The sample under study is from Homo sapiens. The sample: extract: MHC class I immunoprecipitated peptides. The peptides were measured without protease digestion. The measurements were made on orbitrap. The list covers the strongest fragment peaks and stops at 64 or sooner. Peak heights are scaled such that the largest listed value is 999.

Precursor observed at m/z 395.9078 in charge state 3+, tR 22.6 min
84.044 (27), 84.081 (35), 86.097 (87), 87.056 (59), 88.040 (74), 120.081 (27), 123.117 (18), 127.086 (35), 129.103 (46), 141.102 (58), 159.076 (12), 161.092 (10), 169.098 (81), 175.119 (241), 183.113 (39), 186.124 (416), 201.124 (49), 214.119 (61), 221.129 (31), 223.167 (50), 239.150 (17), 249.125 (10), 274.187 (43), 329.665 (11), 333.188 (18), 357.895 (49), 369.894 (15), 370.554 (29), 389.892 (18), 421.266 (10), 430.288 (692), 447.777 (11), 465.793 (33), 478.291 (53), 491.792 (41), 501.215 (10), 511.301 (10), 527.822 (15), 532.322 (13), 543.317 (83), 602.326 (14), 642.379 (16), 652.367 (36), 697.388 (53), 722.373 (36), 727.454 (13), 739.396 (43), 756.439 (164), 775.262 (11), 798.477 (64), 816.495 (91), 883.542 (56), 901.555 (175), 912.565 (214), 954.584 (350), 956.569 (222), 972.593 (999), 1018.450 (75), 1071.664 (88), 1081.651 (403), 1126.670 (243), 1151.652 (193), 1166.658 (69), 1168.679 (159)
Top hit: NVARVLCRVR [favoured]
Annotation:
86.097: imm. L/I
87.056: a1
175.119: y1
186.124: a2
214.119: b2
221.129: b4(2+)
274.187: y2
430.288: y3
478.291: y8-NH3(2+)
527.822: y9-NH3(2+)
739.396: b7-NH3
901.555: y7
972.593: y8
1071.664: y9